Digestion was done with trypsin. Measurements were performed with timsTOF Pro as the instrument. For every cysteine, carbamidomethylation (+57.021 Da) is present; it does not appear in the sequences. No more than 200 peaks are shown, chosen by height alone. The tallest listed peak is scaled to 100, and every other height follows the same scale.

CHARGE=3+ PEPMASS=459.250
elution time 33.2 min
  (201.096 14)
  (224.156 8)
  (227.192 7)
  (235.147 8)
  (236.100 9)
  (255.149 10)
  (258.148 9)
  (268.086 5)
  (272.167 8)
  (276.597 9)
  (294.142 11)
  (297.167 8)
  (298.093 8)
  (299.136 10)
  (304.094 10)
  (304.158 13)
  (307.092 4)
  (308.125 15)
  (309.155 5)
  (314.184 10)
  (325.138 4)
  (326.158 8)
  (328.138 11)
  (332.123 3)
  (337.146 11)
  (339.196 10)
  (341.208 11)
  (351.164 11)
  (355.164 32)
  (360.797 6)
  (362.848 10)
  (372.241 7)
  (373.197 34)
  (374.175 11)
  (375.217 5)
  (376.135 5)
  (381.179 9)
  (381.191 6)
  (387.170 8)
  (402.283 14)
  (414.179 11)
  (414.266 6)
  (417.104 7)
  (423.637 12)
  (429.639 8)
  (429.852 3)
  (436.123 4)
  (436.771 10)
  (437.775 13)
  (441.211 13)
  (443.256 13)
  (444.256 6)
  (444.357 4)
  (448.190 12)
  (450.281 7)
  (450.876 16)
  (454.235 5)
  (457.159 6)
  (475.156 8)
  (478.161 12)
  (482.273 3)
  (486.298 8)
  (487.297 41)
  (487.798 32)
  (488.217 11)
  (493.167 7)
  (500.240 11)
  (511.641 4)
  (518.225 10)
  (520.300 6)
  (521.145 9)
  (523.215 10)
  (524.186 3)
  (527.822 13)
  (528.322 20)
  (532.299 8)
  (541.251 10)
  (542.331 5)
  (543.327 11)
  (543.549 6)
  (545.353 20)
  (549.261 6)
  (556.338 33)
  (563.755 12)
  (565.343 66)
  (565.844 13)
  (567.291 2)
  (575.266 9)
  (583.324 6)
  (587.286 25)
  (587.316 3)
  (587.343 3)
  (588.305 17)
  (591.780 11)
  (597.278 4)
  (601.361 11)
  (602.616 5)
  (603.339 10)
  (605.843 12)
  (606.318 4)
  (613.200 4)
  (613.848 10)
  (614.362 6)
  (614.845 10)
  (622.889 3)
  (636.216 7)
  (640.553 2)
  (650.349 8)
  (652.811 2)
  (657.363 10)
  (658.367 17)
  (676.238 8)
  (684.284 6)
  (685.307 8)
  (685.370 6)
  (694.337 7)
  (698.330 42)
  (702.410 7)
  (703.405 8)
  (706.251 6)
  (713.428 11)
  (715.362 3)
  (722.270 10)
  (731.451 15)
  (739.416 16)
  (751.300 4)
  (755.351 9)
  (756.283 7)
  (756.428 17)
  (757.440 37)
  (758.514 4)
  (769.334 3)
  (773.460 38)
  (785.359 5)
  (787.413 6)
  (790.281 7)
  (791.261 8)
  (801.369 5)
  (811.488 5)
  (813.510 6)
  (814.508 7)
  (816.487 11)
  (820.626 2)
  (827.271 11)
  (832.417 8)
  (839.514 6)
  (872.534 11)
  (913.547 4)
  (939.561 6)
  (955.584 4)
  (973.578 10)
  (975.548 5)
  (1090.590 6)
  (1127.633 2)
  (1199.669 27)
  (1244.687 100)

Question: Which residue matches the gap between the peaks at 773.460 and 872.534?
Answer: The residue matching the gap of 99.074 is valine (V), residue mass 99.068.

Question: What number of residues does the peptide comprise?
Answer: It contains 12 residues.

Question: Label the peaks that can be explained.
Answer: 545.353: y4, 773.460: y6, 872.534: y7, 436.771: y7(2+), 973.578: y8, 487.297: y8(2+), 565.343: y10(2+), 1244.687: y11, 304.094: b3, 528.322: y4-17, 657.363: y5-17, 756.428: y6-17, 955.584: y8-18, 527.822: y9-18(2+), 556.338: y10-18(2+), 613.848: y11-18(2+), 487.798: y8(2+) isotope, 565.844: y10(2+) isotope

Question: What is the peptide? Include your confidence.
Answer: MDGVTVVETLRR, near certain

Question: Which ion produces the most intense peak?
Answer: The identity of the m/z 1244.687 peak is y11: the last 11 residues (DGVTVVETLRR), charge 1+.